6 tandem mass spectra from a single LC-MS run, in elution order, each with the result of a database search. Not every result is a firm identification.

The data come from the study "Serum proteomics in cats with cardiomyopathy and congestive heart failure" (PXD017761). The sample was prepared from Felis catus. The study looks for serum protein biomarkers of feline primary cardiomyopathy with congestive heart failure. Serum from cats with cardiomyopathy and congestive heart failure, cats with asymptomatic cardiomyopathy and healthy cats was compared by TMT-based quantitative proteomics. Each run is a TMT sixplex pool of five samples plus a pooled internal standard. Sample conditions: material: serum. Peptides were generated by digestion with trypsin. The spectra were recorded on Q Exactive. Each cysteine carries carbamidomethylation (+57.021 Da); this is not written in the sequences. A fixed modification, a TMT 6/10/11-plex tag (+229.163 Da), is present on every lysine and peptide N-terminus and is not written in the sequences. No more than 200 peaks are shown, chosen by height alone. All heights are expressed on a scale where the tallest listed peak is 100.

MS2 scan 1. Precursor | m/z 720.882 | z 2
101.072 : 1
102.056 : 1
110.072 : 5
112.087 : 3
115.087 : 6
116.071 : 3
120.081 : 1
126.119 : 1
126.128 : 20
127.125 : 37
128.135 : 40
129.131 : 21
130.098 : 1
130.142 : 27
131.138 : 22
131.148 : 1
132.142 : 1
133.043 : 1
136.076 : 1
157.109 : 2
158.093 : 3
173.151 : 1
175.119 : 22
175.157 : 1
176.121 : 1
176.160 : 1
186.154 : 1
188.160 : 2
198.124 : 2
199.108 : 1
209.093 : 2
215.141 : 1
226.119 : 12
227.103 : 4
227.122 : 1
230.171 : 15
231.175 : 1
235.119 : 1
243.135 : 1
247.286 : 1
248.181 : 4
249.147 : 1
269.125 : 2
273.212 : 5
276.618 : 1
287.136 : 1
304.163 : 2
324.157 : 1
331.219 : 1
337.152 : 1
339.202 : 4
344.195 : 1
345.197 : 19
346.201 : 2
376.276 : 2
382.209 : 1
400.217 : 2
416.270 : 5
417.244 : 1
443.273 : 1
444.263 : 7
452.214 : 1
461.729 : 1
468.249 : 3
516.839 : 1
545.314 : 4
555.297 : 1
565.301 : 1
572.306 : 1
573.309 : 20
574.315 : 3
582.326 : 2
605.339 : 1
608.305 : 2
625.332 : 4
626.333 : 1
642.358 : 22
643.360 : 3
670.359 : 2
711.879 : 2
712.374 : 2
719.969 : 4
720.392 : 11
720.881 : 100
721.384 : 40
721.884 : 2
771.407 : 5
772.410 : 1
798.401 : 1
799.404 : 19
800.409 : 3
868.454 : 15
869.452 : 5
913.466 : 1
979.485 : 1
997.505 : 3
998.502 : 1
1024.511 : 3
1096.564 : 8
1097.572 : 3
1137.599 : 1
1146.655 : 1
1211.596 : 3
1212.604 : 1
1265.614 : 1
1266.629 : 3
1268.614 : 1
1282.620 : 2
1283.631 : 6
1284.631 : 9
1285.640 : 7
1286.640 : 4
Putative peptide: DVEPEPQLER (prob. 0.99)
Modifications: only the fixed ones
Species: Felis catus
Order taken from the database: none
Fragment ions: 101.07 (Imm-Q), 102.06 (Imm-E), 112.09 (Imm-R-NH3), 126.12 (reporter ion), 126.13 (reporter ion), 127.13 (reporter ion), 128.14 (reporter ion), 129.13 (reporter ion), 130.14 (reporter ion), 131.14 (reporter ion), 131.15 (reporter ion), 132.14 (reporter ion isotope), 157.11 (y1-H2O), 158.09 (y1-NH3), 175.12 (y1), 176.12 (y1 isotope), 198.12 (internal PQ-CO), 199.11 (internal EP-CO), 209.09 (internal EP-H2O), 215.14 (internal LE-CO), 226.12 (internal PQ), 227.10 (internal EP), 227.12 (internal PQ isotope), 230.17 (tag ion), 231.18 (tag ion isotope), 243.14 (internal LE), 287.14 (y2-NH3), 304.16 (y2), 324.16 (internal PEP), 339.20 (internal PQL), 345.20 (b1), 346.20 (b1 isotope), 400.22 (y3-NH3), 416.27 (a2), 417.24 (y3), 444.26 (b2), 452.21 (internal PEPQ), 468.25 (internal EPQL), 545.31 (y4), 555.30 (b3-H2O), 565.30 (internal PEPQL), 573.31 (b3), 574.32 (b3 isotope), 625.33 (y5-NH3), 626.33 (y5-NH3 isotope), 642.36 (y5), 643.36 (y5 isotope), 670.36 (b4), 711.88 (parent-H2O 2+), 712.37 (parent-H2O 2+ isotope), 720.88 (parent 2+), 721.38 (parent 2+ isotope), 721.88 (parent 2+ 2nd isotope), 771.41 (y6), 772.41 (y6 isotope), 799.40 (b5), 800.41 (b5 isotope), 868.45 (y7), 869.45 (y7 isotope), 979.49 (y8-H2O), 997.51 (y8), 998.50 (y8 isotope), 1024.51 (b7), 1096.56 (y9), 1097.57 (y9 isotope), 1137.60 (b8), 1266.63 (b9)

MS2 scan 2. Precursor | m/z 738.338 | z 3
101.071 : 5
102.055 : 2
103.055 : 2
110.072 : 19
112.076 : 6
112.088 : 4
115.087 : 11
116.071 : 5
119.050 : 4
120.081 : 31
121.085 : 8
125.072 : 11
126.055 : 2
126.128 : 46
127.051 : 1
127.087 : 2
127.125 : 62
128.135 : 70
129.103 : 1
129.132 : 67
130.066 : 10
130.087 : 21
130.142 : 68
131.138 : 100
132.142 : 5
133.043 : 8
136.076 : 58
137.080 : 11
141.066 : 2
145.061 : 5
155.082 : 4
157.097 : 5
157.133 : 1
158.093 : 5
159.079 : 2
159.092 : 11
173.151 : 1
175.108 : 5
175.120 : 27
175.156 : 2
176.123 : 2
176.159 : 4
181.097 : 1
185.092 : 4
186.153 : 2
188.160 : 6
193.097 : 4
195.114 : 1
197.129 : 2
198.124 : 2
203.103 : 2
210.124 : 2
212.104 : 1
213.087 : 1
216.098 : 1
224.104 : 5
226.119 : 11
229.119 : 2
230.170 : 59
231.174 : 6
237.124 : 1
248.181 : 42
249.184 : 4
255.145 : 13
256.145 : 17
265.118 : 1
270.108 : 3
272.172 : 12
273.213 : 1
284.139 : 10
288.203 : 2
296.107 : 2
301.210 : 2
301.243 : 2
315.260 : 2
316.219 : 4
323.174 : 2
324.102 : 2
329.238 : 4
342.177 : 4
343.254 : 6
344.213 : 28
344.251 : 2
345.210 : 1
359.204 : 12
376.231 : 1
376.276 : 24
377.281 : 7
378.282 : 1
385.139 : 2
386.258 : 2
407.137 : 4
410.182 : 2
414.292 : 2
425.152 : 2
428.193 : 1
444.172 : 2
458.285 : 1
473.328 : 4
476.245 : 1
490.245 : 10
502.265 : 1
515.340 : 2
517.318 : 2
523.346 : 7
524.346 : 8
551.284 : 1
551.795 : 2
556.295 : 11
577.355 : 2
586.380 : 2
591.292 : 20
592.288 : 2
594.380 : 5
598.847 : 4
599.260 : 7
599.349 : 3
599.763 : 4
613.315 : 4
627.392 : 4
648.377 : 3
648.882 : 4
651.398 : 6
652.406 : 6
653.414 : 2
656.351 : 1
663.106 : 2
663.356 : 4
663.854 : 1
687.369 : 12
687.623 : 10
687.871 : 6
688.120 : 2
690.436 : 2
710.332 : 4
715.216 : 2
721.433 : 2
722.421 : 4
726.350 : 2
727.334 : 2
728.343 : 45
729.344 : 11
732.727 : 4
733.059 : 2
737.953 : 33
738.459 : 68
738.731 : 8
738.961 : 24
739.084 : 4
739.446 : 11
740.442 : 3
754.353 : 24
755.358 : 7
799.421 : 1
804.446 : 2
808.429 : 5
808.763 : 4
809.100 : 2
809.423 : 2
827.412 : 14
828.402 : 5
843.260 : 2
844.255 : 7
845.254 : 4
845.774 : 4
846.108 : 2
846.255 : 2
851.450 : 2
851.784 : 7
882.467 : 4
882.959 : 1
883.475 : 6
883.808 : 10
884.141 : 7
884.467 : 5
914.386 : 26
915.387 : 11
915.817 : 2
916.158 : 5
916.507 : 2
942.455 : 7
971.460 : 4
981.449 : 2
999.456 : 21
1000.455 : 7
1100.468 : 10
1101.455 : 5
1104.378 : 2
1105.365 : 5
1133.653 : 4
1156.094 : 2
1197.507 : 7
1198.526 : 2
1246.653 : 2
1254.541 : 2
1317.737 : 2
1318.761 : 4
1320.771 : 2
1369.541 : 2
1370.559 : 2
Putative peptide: NPDGDVNGP[+15.9949]WCYTMSPR at M+2 (prob. 0.95)
Modifications: oxidation on P9
Species: Felis catus
Order taken from the database: P2-D3, N7-P9
Fragment ions: 112.09 (Imm-R-NH3), 126.13 (reporter ion), 127.13 (reporter ion), 128.14 (reporter ion), 129.13 (reporter ion), 130.14 (reporter ion), 131.14 (reporter ion), 132.14 (reporter ion isotope), 133.04 (Imm-C(cam)), 136.08 (Imm-Y), 137.08 (Imm-Y isotope), 158.09 (y1-NH3), 159.09 (Imm-W), 175.12 (y1), 176.12 (y1 isotope), 230.17 (tag ion), 231.17 (tag ion isotope), 255.15 (y2-NH3), 270.11 (internal PDG), 272.17 (y2), 316.22 (a1), 342.18 (y3-NH3), 344.21 (b1), 359.20 (y3), 385.14 (internal PDGD), 407.14 (internal CYT-H2O), 425.15 (internal CYT), 490.25 (y4), 556.30 (b3), 591.29 (y5), 613.32 (b4), 710.33 (b5-H2O), 728.34 (b5), 729.34 (b5 isotope), 754.35 (y6), 755.36 (y6 isotope), 799.42 (a6), 827.41 (b6), 914.39 (y7), 915.39 (y7 isotope), 981.45 (b8-NH3), 1100.47 (y8)

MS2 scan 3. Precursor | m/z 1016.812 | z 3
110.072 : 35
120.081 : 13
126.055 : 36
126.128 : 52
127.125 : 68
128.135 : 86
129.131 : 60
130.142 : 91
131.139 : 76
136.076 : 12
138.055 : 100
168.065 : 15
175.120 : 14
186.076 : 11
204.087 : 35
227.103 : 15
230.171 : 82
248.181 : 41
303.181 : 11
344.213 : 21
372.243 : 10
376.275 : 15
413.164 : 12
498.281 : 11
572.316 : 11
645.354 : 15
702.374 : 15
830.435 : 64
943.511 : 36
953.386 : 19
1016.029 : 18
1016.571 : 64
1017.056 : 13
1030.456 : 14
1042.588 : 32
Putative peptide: NPGFGQLVTPEADAMCTAFHENEQR (prob. 0.90)
Modifications: only the fixed ones
Species: Felis catus
Order taken from the database: P2-G3, P10-T17, A18-E23
Fragment ions: 110.07 (Imm-H), 120.08 (Imm-F), 126.13 (reporter ion), 127.13 (reporter ion), 128.14 (reporter ion), 129.13 (reporter ion), 130.14 (reporter ion), 131.14 (reporter ion), 175.12 (y1), 227.10 (internal PE), 230.17 (tag ion), 303.18 (y2), 344.21 (b1), 413.16 (internal PEAD), 498.28 (b3), 645.35 (b4), 702.37 (b5), 830.44 (b6), 943.51 (b7), 953.39 (y16 2+), 1030.46 (y8), 1042.59 (b8)

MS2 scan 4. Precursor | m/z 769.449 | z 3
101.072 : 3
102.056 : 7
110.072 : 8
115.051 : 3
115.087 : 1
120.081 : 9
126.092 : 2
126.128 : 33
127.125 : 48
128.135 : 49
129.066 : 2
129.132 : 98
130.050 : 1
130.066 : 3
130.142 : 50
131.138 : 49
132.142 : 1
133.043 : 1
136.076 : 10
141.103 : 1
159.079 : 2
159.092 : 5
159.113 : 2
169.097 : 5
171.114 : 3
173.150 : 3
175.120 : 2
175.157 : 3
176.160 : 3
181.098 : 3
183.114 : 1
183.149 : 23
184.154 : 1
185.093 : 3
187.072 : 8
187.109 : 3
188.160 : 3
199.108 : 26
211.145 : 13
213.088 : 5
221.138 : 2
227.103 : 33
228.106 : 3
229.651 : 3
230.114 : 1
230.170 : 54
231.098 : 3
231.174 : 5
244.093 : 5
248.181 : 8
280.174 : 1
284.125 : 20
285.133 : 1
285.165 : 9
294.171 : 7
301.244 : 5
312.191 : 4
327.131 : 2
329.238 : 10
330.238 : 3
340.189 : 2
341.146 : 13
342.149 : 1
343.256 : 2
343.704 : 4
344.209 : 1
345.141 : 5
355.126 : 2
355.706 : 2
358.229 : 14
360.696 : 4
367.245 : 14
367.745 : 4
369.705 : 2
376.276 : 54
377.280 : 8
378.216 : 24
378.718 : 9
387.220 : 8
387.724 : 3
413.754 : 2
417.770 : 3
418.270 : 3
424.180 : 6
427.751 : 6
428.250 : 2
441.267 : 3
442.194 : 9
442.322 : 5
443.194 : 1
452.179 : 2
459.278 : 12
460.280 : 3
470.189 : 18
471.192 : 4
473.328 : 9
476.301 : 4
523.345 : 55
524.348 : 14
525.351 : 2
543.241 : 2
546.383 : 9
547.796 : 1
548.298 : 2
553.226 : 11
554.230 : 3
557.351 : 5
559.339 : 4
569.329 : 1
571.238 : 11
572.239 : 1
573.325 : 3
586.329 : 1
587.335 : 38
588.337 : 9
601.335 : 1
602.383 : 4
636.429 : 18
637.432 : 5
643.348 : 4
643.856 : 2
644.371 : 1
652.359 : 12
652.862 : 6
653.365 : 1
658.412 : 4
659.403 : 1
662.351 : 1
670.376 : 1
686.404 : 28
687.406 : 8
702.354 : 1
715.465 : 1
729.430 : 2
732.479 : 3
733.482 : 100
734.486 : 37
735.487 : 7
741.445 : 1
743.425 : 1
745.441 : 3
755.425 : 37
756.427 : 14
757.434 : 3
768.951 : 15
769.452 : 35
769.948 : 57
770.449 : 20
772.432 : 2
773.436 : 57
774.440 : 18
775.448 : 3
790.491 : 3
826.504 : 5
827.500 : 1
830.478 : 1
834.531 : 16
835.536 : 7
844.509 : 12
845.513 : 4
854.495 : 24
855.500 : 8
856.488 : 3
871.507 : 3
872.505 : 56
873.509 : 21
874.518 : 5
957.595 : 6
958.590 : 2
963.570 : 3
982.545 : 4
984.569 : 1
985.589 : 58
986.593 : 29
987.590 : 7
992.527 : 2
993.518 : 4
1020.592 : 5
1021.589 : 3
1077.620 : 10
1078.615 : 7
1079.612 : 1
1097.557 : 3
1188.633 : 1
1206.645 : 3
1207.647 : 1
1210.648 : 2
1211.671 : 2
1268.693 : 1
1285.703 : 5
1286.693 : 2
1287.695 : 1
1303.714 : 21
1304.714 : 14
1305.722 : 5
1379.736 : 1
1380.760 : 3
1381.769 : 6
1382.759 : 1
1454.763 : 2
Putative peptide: QQTVDTSVDGVTIRSLK at M+1 (prob. 0.30); alternatively QTQVDTSVDGVTIRSLK at M+1 (prob. 0.05)
Fragment ions (top candidate): 101.07 (Imm-Q), 126.13 (reporter ion), 127.13 (reporter ion), 128.14 (reporter ion), 129.13 (reporter ion), 130.14 (reporter ion), 131.14 (reporter ion), 132.14 (reporter ion isotope), 230.17 (tag ion), 231.17 (tag ion isotope), 330.24 (a1), 358.23 (b1), 376.28 (y1), 377.28 (y1 isotope), 559.34 (a3), 569.33 (b3-H2O), 587.34 (b3), 588.34 (b3 isotope), 658.41 (a4), 686.40 (b4), 687.41 (b4 isotope), 715.47 (y4-NH3)

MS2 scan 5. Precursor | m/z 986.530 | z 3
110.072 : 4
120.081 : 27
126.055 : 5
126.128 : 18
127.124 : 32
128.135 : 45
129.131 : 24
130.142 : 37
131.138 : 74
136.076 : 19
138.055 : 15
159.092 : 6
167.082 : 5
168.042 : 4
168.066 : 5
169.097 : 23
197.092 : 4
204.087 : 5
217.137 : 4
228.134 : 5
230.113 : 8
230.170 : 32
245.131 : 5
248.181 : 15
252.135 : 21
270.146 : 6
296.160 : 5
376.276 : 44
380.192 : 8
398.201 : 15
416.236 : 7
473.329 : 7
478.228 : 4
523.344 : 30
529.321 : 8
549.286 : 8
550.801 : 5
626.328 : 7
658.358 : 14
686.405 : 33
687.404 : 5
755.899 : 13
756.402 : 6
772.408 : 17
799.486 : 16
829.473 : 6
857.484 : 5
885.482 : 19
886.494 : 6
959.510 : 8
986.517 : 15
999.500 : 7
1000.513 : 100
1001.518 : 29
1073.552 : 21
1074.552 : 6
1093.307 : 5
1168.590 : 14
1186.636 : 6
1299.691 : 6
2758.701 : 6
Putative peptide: DALENIDPATQIM[+15.9949]ILNCIYFK at M+1 (prob. 0.99)
Modifications: oxidation on M13
Species: Felis catus
Order taken from the database: D1-A2, P8-A9, T10-I14
Fragment ions: 120.08 (Imm-F), 126.13 (reporter ion), 127.12 (reporter ion), 128.14 (reporter ion), 129.13 (reporter ion), 130.14 (reporter ion), 131.14 (reporter ion), 136.08 (Imm-Y), 169.10 (internal PA), 228.13 (internal NI), 230.11 (internal TQ), 230.17 (tag ion), 252.14 (internal PAT-H2O), 270.15 (internal PAT), 376.28 (y1), 398.20 (internal PATQ), 416.24 (b2), 523.34 (y2), 529.32 (b3), 658.36 (b4), 686.41 (y3), 687.40 (y3 isotope), 772.41 (b5), 799.49 (y4), 857.48 (a6), 885.48 (b6), 959.51 (y5), 1000.51 (b7), 1001.52 (b7 isotope), 1073.55 (y6), 1074.55 (y6 isotope), 1168.59 (b9), 1186.64 (y7)

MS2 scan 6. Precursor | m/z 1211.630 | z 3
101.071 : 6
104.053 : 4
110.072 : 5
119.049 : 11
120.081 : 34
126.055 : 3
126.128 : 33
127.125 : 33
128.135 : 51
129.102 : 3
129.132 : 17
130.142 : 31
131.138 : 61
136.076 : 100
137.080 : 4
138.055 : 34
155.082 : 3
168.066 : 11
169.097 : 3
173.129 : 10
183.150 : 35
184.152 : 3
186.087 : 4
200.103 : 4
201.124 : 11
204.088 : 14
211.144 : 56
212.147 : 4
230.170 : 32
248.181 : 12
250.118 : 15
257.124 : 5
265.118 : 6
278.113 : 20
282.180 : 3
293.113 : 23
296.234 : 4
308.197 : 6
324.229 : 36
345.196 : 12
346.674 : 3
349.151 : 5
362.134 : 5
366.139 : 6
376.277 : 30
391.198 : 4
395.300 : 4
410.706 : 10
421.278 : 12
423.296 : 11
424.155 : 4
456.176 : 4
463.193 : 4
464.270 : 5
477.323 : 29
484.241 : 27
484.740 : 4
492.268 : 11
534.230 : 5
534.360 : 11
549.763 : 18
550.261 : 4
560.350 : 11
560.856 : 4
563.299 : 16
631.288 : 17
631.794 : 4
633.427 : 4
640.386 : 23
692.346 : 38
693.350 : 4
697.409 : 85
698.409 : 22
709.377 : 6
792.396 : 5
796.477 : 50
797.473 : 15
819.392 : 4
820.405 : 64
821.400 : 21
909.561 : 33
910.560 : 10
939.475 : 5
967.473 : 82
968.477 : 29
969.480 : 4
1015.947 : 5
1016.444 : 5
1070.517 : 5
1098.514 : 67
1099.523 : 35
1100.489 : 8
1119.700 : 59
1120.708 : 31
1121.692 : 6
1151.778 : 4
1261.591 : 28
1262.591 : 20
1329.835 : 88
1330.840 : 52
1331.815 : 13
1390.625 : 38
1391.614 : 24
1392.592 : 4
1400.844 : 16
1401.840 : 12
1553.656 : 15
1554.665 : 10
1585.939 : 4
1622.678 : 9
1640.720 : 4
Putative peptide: DFAEQFMYEYSINYGQAP[+15.9949]LPLLVGYTK at M+1 (prob. 0.90)
Modifications: oxidation on P18
Species: Felis catus
Order taken from the database: Y10-S11, I12-L19, P20-L21
Fragment ions: 101.07 (Imm-Q), 104.05 (Imm-M), 120.08 (Imm-F), 126.13 (reporter ion), 127.13 (reporter ion), 128.14 (reporter ion), 129.13 (reporter ion), 130.14 (reporter ion), 131.14 (reporter ion), 136.08 (Imm-Y), 137.08 (Imm-Y isotope), 173.13 (internal SI-CO), 183.15 (internal LP-CO), 184.15 (internal LP-CO isotope), 186.09 (internal GQ), 200.10 (internal QA), 201.12 (internal SI), 211.14 (internal LP), 212.15 (internal LP isotope), 230.17 (tag ion), 250.12 (internal NY-CO), 257.12 (internal GQA), 265.12 (internal YT), 278.11 (internal NY), 293.11 (internal YE), 324.23 (internal LPL), 345.20 (b1), 349.15 (internal YGQ), 376.28 (y1), 391.20 (internal INY), 423.30 (internal PLLV), 424.16 (internal MYE), 456.18 (internal YEY), 463.19 (internal NYGQ), 464.27 (a2), 477.32 (y2), 492.27 (b2), 560.35 (y8 2+), 560.86 (y8 2+ isotope), 563.30 (b3), 640.39 (y3), 692.35 (b4), 693.35 (b4 isotope), 697.41 (y4), 698.41 (y4 isotope), 796.48 (y5), 820.41 (b5), 909.56 (y6), 910.56 (y6 isotope), 939.48 (a6), 967.47 (b6), 968.48 (b6 isotope), 969.48 (b6 2nd isotope), 1070.52 (a7), 1098.51 (b7), 1099.52 (b7 isotope), 1119.70 (y8), 1120.71 (y8 isotope), 1261.59 (b8), 1262.59 (b8 isotope), 1390.63 (b9), 1640.72 (b11)